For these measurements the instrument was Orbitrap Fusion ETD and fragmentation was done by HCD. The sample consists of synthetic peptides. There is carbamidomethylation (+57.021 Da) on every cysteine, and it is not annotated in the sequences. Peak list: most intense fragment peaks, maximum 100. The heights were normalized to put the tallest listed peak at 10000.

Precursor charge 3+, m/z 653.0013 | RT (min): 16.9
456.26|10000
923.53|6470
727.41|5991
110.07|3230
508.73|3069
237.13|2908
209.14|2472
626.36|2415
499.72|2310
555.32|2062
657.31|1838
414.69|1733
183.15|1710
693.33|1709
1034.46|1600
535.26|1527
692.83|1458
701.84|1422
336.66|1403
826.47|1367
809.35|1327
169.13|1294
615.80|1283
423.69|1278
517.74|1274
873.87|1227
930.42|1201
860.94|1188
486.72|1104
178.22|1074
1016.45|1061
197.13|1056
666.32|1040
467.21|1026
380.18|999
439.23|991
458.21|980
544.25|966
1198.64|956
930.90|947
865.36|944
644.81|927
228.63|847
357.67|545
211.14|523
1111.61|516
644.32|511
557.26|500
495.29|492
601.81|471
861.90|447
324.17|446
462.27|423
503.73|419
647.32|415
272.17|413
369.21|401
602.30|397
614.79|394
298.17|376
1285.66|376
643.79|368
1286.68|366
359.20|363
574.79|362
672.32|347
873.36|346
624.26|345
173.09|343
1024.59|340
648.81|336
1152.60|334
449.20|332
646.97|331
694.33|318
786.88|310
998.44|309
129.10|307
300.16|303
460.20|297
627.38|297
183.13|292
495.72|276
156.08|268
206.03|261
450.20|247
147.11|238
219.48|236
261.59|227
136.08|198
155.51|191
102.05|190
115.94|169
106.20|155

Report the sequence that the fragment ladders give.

A precursor at m/z 653.0013 with charge 3+ means a neutral mass of 1955.982 Da.

y fragments, read from the C-terminus, starting with one water and one proton (19.018):
y? 359.20: +340.18 = residues left unassigned
y? 456.26: +97.06 = P
y? 555.32: +99.06 = V
y? 626.36: +71.04 = A
y? 727.41: +101.05 = T
y? 826.47: +99.06 = V
y? 923.53: +97.06 = P
y? 1024.59: +101.06 = T
y? 1111.61: +87.02 = S
y? 1198.64: +87.03 = S
y? 1285.66: +87.02 = S
The gap from the last y ion to the whole peptide (MH+) is 671.33, which corresponds to residues left unassigned

b series read N-terminus first; origin at a proton (1.007):
b2 237.13: +236.12 = possibly H + V (order not shown)
b3 324.17: +87.04 = S
b5 535.26: +211.09 = possibly N + P (order not shown)
b6 672.32: +137.06 = H
b? 1034.46: +362.14 = residues left unassigned

These steps get as far as [236.12]S[211.09]HSSSTPVTAVP[340.18], leaving the gaps open.

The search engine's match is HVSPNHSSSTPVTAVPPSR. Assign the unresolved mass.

236.12 = HV (calculated 236.127)
211.09 = PN (calculated 211.096)
340.18 = PSR (calculated 340.186)
Its calculated mass is 1955.981 Da, and the precursor gives 1955.982.

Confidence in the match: high, 99%
Fragment assignments:
| m/z | ion |
|---|---|
| 110.07 | immonium H |
| 169.13 | PV-CO internal |
| 173.09 | TA internal |
| 197.13 | PV internal |
| 209.14 | a(2) |
| 228.63 | y(4)++ |
| 237.13 | b(2) |
| 298.17 | TPV internal |
| 324.17 | b(3) |
| 336.66 | b(6)++ |
| 359.20 | y(3) |
| 369.21 | PVTA internal |
| 380.18 | b(7)++ |
| 414.69 | b(8)-H2O++ |
| 423.69 | b(8)++ |
| 439.23 | y(4)-NH3 |
| 456.26 | y(4) |
| 458.21 | b(9)-H2O++ |
| 462.27 | y(9)++ |
| 467.21 | b(9)++ |
| 508.73 | b(10)-H2O++ |
| 517.74 | b(10)++ |
| 535.26 | b(5) |
| 555.32 | y(5) |
| 557.26 | b(11)-H2O++ |
| 615.80 | b(12)++ |
| 626.36 | y(6) |
| 644.32 | a(6) |
| 647.32 | prec-NH3+++ |
| 657.31 | b(13)-H2O++ |
| 666.32 | b(13)++ |
| 672.32 | b(6) |
| 692.83 | b(14)-H2O++ |
| 693.33 | b(14)-NH3++ |
| 701.84 | b(14)++ |
| 727.41 | y(7) |
| 826.47 | y(8) |
| 860.94 | y(17)++ |
| 923.53 | y(9) |
| 1016.45 | b(10)-H2O |
| 1024.59 | y(10) |
| 1034.46 | b(10) |
| 1111.61 | y(11) |
| 1198.64 | y(12) |
| 1285.66 | y(13) |
| 1286.68 | y(13) M+1 |